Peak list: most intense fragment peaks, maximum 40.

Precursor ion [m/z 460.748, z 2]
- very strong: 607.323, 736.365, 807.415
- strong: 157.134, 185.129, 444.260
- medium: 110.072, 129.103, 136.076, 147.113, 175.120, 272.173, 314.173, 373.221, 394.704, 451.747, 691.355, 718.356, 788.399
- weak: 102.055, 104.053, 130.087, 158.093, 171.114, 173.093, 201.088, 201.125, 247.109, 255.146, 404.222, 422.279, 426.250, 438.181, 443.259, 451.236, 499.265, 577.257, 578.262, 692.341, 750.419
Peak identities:
- 175.120: y1
- 272.173: y2
- 373.221: y3
- 444.260: y4
- 607.323: y5
- 736.365: y6
- 185.129: b2
- 314.173: b3
- 158.093: y1-NH3
- 255.146: y2-NH3
- 426.250: y4-H2O
- 718.356: y6-H2O
- 157.134: a2
- 451.747: p-H2O²⁺
- 173.093: internal AT
- 201.088: internal AE
- 102.055: imm(E)
- 136.076: imm(Y)
Match: LAEYATPR, 0.99
Modifications: none | Intensity explained: 62% | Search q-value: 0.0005 | Protein match: Lipoprotein, putative (DVU_1366, Q72CB7) | Neutral mass: 919.481 Da | Residues the ladder does not order: L1-A2

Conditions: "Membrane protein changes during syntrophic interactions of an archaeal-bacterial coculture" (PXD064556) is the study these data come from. Species in the dataset: Nitratidesulfovibrio vulgaris str. Hildenborough and Methanococcus maripaludis S2. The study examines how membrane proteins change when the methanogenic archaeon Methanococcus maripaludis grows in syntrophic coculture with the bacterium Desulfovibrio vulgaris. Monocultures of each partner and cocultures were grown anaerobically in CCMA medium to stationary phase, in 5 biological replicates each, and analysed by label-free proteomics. The sample: material: whole cells; medium: CCMA medium, anaerobic, 37 °C; time: stationary phase. Digestion of the proteins employed trypsin. These are HCD spectra acquired on Orbitrap Exploris 480.